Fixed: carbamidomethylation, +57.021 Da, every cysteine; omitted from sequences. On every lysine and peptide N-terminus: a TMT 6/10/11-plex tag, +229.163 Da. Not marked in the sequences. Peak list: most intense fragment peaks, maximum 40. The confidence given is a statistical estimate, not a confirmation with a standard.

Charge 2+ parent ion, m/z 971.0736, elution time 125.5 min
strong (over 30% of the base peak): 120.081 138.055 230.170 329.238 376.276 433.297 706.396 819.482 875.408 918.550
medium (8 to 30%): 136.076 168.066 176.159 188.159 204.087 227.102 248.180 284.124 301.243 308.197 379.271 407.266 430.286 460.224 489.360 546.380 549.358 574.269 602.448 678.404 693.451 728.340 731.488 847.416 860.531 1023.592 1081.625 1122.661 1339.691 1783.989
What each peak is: 120.081: imm(F), 136.076: imm(Y), 230.170: whole tag, 301.243: a(1), 329.238: b(1), 376.276: y(1), 430.286: b(2), 489.360: y(2), 549.358: a(3), 602.448: y(3), 678.404: a(4), 706.396: b(4), 731.488: y(4), 819.482: b(5), 860.531: y(5), 918.550: b(6), 1023.592: y(6), 1122.661: y(7), 1339.691: b(9)
Sequences that fit:
#1 VTFELVYEELLK, probability 0.99
Molecular formula: C87[13C]8H151N15[15N]2O25 | Monoisotopic mass: 1940.1276 Da | Precursor mass error: +2.6 ppm | Bonds covered: 10 of 11 | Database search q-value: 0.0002 | Source protein: Inter-alpha-trypsin inhibitor heavy chain 4 (ITIH4, A0A8C0M760) | Location: 214-225 | Species: Canis lupus | Precursor neutral mass: 1940.133 Da

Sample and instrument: The analysed material came from Canis lupus familiaris. Lithium-heparin plasma; BCA, reduction (DTT), alkylation (IAA), acetone precipitation, trypsin digestion; TMT sixplex labelling with pooled internal standard at 126; nanoLC C18 50 cm, 120 min gradient; Q Exactive Plus DDA Top8 positive mode, HCD. Recorded for this sample: material: blood plasma. Digestion: trypsin. The spectra were recorded on Q Exactive Plus.